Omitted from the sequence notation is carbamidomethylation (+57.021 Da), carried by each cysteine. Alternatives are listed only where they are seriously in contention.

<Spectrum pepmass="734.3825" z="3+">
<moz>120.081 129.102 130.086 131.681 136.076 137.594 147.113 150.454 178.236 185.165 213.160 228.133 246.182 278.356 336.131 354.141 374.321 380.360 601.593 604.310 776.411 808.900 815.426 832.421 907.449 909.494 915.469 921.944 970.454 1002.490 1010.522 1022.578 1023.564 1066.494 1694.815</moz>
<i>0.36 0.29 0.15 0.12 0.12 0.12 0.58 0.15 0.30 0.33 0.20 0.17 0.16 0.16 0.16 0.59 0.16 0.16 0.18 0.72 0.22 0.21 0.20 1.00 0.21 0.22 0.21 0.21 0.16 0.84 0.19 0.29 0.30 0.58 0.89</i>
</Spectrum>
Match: VLNMKPPEILSM[+15.9949]VEEAAGTR
Assignment confidence: 90%
Competing matches: none close
Modifications: oxidation on M12 | Intensity explained: 38% | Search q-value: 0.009 | Protein: Structural maintenance of chromosomes protein (LOC113492451, A0A7E5VBM4) | Observed mass: 2200.126 Da
Marked peaks: 832.421 [y8]; 1002.490 [y10-64]; 604.310 [y6]; 1066.494 [y10]; 185.165 [a2]; 1022.578 [b9]; 909.494 [b8]; 213.160 [b2]

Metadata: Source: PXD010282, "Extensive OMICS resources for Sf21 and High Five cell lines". The study's record names Spodoptera frugiperda and Trichoplusia ni. Sample details: strain: High Five; material: cells; extract: tryptic peptides, high pH reversed-phase prefractionated; method: MaxQuant Andromeda peak list, HCD FTMS. Digest: trypsin. Multiply charged fragments may be listed at their singly charged m/z, since the data were charge-deconvoluted.